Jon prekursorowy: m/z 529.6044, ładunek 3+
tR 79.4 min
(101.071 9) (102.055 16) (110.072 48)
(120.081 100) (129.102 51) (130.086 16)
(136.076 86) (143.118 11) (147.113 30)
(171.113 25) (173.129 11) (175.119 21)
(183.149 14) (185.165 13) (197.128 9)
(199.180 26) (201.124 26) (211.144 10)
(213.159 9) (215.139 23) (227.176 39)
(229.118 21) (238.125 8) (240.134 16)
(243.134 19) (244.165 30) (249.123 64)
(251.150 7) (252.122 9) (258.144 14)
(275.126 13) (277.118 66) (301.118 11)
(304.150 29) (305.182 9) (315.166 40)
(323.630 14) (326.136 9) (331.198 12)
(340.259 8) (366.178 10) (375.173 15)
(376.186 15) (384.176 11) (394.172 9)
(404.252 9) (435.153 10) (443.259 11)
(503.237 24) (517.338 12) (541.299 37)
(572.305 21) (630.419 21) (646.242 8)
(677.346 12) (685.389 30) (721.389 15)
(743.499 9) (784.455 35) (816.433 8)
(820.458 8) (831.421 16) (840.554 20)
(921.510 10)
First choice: HLDHYTVYNLSPK
Match confidence: 99%
Formula: C73H107N19O21 | Intensity explained: 34% | Species: Homo sapiens | Observed mass: 1585.791 Da
Fragment matches: H immonium 110.07, y1-H2O 129.10, y1-NH3 130.09, Y immonium 136.08, y1 147.11, y2 244.17, b2 251.15, b4 2+ 252.12, int. NLS 315.17, y3 331.20, b3 366.18, b6-H2O 2+ 375.17, b6 2+ 384.18, b4 503.24, y5-NH3 541.30, y6 721.39, y7 820.46, y8 921.51

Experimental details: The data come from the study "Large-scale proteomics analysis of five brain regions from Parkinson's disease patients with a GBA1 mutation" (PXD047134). The sample originates from Homo sapiens. Sample conditions: material: brain tissue; clinical group: idiopathic Parkinson's disease. Proteolysis: trypsin. Acquisition details: instrument Q Exactive HF, fragmentation HCD.